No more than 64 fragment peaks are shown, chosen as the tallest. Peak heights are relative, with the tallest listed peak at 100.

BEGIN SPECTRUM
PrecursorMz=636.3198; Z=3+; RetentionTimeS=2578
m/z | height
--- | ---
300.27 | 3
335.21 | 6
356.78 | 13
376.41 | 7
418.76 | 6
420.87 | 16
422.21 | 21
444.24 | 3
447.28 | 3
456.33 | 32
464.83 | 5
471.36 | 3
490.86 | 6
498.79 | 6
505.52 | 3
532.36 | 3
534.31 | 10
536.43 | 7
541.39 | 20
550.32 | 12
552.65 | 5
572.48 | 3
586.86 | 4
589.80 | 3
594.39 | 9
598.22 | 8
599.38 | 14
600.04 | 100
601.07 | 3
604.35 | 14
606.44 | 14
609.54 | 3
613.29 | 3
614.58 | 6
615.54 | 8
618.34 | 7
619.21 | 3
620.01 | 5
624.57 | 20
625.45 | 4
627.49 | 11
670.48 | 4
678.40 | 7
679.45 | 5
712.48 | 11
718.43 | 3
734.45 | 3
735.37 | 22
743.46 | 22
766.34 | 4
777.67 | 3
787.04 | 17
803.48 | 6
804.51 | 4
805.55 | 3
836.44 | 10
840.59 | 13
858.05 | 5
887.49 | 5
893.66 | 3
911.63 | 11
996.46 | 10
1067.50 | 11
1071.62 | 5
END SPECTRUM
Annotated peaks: y2 at 335.21 | y3 at 422.21 | y4 at 550.32 | y5 at 678.40 | y6 at 735.37 | y7 at 836.44 | y7^2 at 418.76 | y8 at 996.46 | y8^2 at 498.79 | y9 at 1067.50 | y9^2 at 534.31 | y10^2 at 598.22 | b2 at 471.36 | b3 at 599.38 | b4 at 712.48 | b4^2 at 356.78 | b5 at 840.59 | b5^2 at 420.87 | b6 at 911.63 | b6^2 at 456.33 | b7 at 1071.62 | b7^2 at 536.43 | b8^2 at 586.86 | b9^2 at 615.54 | b11^2 at 743.46 | b12^2 at 787.04 | y4-18 at 532.36 | b6-18 at 893.66 | b9-18^2 at 606.44
Interpretation: (+229.16)-LQQLQAC(+57.02)TGQQSC(+57.02)R
Assignment confidence: 0.99
Alternatives: none found
PTMs: a TMT 6/10/11-plex tag on the N-terminus, carbamidomethylation on C7 and carbamidomethylation on C13 | Molecular formula: C73[13C]4H132N25[15N]O26S2 | Calculated monoisotopic mass: 1905.9352 Da | Precursor error: +1.2 ppm | Matched intensity: 53% | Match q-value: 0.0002 | Source protein: Protein HEXIM2 (HEXIM2, Q96MH2) | Order not fixed by the main ion series: L1-Q2, C13-R14

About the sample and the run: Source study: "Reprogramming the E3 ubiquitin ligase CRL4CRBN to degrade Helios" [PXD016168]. The sample originates from Homo sapiens. Proteolysis was carried out with trypsin. Instrument: Orbitrap Fusion Lumos; fragmentation: CID. The fragment scans are low resolution (about ±0.5 m/z).